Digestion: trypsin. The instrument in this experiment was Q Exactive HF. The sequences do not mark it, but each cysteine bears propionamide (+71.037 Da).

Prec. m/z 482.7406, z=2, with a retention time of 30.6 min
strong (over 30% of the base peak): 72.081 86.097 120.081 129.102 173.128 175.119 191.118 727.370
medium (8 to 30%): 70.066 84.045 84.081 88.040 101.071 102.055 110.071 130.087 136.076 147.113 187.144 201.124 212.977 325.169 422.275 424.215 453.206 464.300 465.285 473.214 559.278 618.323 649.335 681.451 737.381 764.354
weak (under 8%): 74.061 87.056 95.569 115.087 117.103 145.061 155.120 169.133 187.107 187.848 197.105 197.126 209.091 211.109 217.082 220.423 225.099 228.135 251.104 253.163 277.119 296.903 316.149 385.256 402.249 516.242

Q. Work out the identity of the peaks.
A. 175.119 y1 +R | 453.206 y3 +YD | 649.335 y5 +PV | 325.169 y5++ | 764.354 y6 +D | 201.124 b2 +SI | 316.149 b3 +D | 173.128 a2 | 169.133 int(PV-CO) | 197.126 int(PV) | 70.066 imm. P | 72.081 imm. V | 86.097 imm. L/I | 88.040 imm. D | 136.076 imm. Y

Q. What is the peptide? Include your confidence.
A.
1. SIDPVYDR (prob. 0.85)

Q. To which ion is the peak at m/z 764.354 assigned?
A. The ion y6 accounts for m/z 764.354: the last 6 residues (DPVYDR), charge 1+.

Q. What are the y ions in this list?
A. y1, y3, y5 and y6.

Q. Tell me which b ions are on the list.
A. b2 and b3.

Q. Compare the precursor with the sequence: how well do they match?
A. Theoretical m/z 482.7404; mass error +0.5 ppm.